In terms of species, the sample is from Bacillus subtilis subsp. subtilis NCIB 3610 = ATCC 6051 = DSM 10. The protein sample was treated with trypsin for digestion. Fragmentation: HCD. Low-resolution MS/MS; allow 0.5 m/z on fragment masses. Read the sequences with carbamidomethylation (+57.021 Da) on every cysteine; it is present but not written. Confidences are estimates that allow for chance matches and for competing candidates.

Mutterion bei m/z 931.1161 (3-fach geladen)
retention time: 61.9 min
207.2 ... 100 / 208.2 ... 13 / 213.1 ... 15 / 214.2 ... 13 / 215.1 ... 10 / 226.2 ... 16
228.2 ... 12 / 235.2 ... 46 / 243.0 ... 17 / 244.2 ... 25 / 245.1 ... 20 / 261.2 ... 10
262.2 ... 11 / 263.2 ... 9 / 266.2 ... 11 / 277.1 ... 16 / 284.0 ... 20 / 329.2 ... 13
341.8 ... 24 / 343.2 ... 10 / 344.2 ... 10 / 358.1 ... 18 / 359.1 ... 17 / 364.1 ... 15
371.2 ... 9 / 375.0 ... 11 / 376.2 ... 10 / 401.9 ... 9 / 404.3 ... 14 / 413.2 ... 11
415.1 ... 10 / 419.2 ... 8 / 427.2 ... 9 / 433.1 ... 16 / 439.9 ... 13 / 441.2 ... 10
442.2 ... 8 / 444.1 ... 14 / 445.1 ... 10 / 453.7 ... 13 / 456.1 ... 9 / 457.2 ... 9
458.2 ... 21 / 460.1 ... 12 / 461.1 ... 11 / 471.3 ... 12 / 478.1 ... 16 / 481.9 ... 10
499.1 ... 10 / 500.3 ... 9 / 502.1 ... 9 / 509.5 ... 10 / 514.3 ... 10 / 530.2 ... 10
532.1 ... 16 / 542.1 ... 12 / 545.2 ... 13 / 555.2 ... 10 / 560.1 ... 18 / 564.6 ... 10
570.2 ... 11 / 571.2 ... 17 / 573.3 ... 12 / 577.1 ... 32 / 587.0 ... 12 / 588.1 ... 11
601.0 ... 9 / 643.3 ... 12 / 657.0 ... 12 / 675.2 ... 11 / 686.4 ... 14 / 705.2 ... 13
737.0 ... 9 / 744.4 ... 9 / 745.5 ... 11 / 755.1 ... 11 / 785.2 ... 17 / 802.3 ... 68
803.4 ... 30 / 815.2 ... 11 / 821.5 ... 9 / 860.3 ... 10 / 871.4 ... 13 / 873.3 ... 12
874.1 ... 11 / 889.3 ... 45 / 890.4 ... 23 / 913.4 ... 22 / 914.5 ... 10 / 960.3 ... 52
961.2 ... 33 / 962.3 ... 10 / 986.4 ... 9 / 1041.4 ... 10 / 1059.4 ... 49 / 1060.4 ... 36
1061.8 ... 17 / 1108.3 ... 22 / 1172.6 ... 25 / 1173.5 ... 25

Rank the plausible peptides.
SFENVDELIDASEGLIVASPNFCHK
How sure: confident
Next best: none

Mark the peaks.
284.0 -> y(2), 444.1 -> y(3), 705.2 -> y(5), 802.3 -> y(6), 889.3 -> y(7), 960.3 -> y(8), 1059.4 -> y(9), 1172.6 -> y(10), 815.2 -> y(15)^2+, 235.2 -> b(2), 364.1 -> b(3), 478.1 -> b(4), 577.1 -> b(5), 785.2 -> y(6)-NH3, 460.1 -> b(4)-H2O, 560.1 -> b(5)-NH3, 675.2 -> b(6)-NH3, 986.4 -> y(18)^2+ or b(19)-H2O^2+, 1041.4 -> y(9)-H2O or y(19)-H2O^2+, 803.4 -> y(6) 13C, 890.4 -> y(7) 13C, 961.2 -> y(8) 13C, 1060.4 -> y(9) 13C

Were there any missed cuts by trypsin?
Missed cleavages: none.

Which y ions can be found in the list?
y2, y3, y5, y6, y7, y8, y9, y10 and y15.